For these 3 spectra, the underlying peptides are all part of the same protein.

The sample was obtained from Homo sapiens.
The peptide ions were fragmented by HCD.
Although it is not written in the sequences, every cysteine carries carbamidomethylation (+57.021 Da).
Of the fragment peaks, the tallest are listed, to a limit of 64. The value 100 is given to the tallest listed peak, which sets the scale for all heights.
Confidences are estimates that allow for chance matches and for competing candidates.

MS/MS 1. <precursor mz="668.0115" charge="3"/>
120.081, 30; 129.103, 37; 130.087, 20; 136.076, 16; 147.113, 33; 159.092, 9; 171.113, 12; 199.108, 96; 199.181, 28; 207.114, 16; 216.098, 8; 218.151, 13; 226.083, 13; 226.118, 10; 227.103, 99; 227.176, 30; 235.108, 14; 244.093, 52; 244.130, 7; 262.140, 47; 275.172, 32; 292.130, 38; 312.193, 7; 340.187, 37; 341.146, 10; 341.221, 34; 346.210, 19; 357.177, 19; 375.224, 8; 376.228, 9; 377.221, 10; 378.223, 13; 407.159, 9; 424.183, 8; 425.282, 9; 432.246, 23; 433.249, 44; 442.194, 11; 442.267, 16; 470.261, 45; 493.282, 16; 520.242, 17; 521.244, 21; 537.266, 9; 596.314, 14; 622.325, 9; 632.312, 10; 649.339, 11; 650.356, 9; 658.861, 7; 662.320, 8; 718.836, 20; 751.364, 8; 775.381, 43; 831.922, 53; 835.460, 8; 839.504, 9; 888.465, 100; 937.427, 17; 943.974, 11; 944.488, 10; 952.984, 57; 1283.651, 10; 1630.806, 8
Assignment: PELLLLRDDGEEEFAGAK (almost certain, 99%)
Identified fragments: 888.465 is y16²⁺ | 227.103 is b2 | 199.108 is a2 | 952.984 is y17²⁺ | 831.922 is y15²⁺ | 775.381 is y14²⁺ | 340.187 is b3 | 129.103 is y1-H2O | 147.113 is y1 | 275.172 is y3 | 120.081 is imm(F) | 227.176 is int. LL | 199.181 is int. LL-CO | 130.087 is y1-NH3 | 718.836 is y13²⁺ | 346.210 is y4 | 937.427 is y9 | 493.282 is y5 | 218.151 is y2 | 943.974 is y17-H2O²⁺ | 622.325 is y6 | 751.364 is y7 | 312.193 is a3

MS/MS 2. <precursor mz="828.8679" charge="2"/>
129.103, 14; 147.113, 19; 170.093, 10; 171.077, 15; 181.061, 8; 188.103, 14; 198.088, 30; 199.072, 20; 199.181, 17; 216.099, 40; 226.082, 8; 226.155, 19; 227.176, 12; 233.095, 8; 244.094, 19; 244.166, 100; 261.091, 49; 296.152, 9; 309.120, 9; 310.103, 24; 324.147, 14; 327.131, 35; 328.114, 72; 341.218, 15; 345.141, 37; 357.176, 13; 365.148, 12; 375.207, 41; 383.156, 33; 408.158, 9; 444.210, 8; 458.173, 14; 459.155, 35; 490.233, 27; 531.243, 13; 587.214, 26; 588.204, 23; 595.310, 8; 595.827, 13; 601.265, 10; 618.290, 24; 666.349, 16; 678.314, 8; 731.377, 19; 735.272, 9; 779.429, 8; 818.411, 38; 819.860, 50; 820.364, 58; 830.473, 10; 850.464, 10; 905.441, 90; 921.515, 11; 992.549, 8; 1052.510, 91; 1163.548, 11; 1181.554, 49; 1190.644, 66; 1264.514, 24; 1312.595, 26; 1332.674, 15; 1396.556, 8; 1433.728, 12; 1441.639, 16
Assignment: QSEMEFSSLQDMPK (almost certain, 99%)
Identified fragments: 244.166 is y2 | 1052.510 is y9 | 905.441 is y8 | 328.114 is b3-NH3 | 820.364 is parent-H2O²⁺ 13C | 819.860 is parent-H2O²⁺ | 1181.554 is y10 | 261.091 is int. EM | 375.207 is y3 | 216.099 is b2 | 818.411 is y7 | 345.141 is b3 | 459.155 is b4-NH3 | 327.131 is b3-H2O | 198.088 is b2-H2O | 490.233 is y4 | 1312.595 is y11 | 587.214 is b5-H2O | 1264.514 is b11-H2O | 618.290 is y5 | 588.204 is b5-NH3 | 199.072 is b2-NH3 | 226.155 is y2-H2O | 147.113 is y1 | 244.094 is int. QD | 731.377 is y6 | 1441.639 is y12 | 458.173 is b4-H2O | 188.103 is a2 | 129.103 is y1-H2O | 357.176 is int. LQD | 1163.548 is y10-H2O | 601.265 is y5-NH3 | 735.272 is b6-NH3 | 408.158 is int. MEF | 444.210 is int. SLQD | 233.095 is int. EM-CO | 1396.556 is b12-NH3

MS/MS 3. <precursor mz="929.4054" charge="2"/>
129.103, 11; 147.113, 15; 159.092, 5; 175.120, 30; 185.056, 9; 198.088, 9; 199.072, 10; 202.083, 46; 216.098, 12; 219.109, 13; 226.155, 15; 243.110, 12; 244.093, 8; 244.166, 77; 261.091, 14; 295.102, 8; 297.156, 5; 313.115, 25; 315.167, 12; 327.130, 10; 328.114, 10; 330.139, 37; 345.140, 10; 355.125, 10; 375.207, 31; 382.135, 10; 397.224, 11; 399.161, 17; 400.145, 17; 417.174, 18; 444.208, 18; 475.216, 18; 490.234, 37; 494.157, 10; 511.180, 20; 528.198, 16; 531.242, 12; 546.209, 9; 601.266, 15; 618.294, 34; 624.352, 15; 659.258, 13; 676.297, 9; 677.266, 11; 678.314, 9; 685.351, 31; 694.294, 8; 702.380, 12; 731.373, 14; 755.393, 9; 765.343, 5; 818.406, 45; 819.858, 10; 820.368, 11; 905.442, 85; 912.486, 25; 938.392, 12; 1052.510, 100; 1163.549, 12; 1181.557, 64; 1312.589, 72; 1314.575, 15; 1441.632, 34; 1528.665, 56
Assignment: SNQSEMEFSSLQDMPK (almost certain, 99%)
Identified fragments: 1052.510 is y9 | 905.442 is y8 | 244.166 is y2 | 1312.589 is y11 | 1181.557 is y10 | 1528.665 is y13 | 202.083 is b2 | 818.406 is y7 | 330.139 is b3 | 490.234 is y4 | 618.294 is y5 | 1441.632 is y12 | 375.207 is y3 | 313.115 is b3-NH3 | 417.174 is b4 | 444.208 is int. SLQD | 399.161 is b4-H2O | 400.145 is b4-NH3 | 147.113 is y1 | 226.155 is y2-H2O | 601.266 is y5-NH3 | 261.091 is int. EM | 731.373 is y6 | 1163.549 is y10-H2O | 216.098 is int. QS | 243.110 is int. NQ | 129.103 is y1-H2O | 677.266 is b6 | 345.140 is int. QSE | 819.858 is y14-H2O²⁺ | 327.130 is int. QSE-H2O | 185.056 is b2-NH3 | 198.088 is int. QS-H2O | 546.209 is b5 | 244.093 is int. QD

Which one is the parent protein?
Cell cycle and apoptosis regulator protein 2 (CCAR2, Q8N163).

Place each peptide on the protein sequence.
PELLLLRDDGEEEFAGAK (650-667), SNQSEMEFSSLQDMPK (678-693), QSEMEFSSLQDMPK (680-693).

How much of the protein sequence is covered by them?
4% of the protein: 34 of 923 residues.